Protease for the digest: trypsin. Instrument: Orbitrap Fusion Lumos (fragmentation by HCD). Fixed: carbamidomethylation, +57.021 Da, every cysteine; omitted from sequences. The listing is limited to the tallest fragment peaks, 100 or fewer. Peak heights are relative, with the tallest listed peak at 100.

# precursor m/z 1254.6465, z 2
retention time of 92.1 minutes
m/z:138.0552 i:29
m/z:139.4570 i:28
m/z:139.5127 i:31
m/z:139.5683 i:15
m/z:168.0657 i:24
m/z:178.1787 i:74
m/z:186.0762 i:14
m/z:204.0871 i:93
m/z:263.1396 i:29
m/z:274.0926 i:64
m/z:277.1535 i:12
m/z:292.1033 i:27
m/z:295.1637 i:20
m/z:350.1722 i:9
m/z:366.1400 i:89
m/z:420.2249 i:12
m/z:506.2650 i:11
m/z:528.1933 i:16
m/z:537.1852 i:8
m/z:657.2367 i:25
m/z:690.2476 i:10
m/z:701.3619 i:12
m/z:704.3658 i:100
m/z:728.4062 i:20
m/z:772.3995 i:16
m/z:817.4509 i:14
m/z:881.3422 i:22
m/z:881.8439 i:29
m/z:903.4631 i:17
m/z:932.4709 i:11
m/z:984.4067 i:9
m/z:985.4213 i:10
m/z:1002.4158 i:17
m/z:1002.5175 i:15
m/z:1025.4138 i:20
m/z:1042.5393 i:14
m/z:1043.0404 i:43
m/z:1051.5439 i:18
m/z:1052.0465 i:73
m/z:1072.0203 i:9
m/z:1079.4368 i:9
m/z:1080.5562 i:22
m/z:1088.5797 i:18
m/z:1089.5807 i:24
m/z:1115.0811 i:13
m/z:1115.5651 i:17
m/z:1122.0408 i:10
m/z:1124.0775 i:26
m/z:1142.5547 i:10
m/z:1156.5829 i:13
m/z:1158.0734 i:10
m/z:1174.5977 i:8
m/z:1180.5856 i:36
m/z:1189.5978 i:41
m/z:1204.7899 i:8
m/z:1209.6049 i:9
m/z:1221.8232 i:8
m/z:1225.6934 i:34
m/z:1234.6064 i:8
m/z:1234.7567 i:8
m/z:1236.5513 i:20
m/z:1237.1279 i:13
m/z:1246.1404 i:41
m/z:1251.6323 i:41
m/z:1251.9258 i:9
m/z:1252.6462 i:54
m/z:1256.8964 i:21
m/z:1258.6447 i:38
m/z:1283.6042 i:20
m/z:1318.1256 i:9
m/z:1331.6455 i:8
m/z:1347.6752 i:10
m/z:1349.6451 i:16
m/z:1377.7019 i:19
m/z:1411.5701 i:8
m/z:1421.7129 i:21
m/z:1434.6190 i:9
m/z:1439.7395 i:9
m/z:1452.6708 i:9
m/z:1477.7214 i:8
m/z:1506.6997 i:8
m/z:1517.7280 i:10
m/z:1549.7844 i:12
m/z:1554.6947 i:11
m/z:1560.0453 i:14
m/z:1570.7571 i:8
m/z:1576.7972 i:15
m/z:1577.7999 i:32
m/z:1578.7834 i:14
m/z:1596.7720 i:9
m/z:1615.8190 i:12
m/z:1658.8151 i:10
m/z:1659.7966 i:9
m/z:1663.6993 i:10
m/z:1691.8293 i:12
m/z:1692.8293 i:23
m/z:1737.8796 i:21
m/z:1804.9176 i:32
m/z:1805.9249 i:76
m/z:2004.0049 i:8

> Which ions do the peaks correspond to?
263.1396 is y2; 350.1722 is y3; 506.2650 is y5; 701.3619 is b6; 704.3658 is y7; 772.3995 is b7; 817.4509 is y8; 932.4709 is y9; 1042.5393 is b19-H2O 2+; 1043.0404 is b19-NH3 2+; 1051.5439 is b19 2+; 1088.5797 is b10; 1089.5807 is b10 isotope; 1180.5856 is b22-NH3 2+; 1234.6064 is b11-NH3; 1246.1404 is parent-NH3 2+; 1251.6323 is b11; 1252.6462 is b11 isotope; 1331.6455 is b12-NH3; 1477.7214 is b13; 1576.7972 is b14; 1691.8293 is b15; 1692.8293 is b15 isotope; 1804.9176 is b16

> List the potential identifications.
TPFNQLASTKYPEVDLPTVGSML, probability 99%

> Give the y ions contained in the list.
y2, y3, y5, y7, y8 and y9.

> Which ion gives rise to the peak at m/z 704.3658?
That peak, m/z 704.3658, is y7: the last 7 residues (PTVGSML), charge 1+.